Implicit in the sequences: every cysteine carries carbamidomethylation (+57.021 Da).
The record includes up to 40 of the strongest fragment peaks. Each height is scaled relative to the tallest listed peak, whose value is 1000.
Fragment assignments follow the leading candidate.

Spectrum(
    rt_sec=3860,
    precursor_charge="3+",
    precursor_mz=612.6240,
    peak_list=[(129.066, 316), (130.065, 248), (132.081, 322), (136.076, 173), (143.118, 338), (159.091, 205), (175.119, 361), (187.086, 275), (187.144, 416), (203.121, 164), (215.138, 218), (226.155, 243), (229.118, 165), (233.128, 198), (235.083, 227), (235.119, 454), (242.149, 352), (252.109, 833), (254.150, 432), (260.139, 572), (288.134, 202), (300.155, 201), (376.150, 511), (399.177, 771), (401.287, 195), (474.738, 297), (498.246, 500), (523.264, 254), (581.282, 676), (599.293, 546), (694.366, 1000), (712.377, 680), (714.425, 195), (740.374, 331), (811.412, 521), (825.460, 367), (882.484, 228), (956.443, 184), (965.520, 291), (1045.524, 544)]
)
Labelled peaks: [(175.119, "y1"), (740.374, "y6"), (811.412, "y7"), (474.738, "y8 2+"), (1045.524, "y9"), (523.264, "y9 2+"), (288.134, "b2"), (260.139, "a2"), (376.150, "internal PYD"), (136.076, "imm Y"), (159.091, "imm W")]
Candidates:
#1 TWGAPYDPHAFLSSMR [90%]
Modified residues: none | Formula: C84H118N22O23S | Monoisotopic mass: 1834.8461 Da | Cleavages seen: 6 of 15 | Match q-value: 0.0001 | Source protein: Nickel-binding periplasmic protein (nikA, P33590) | Residues: 419-434 | Taxon: Escherichia coli

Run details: Species: Escherichia coli. Enzyme: trypsin. The instrument was Q Exactive, and the fragmentation method was HCD.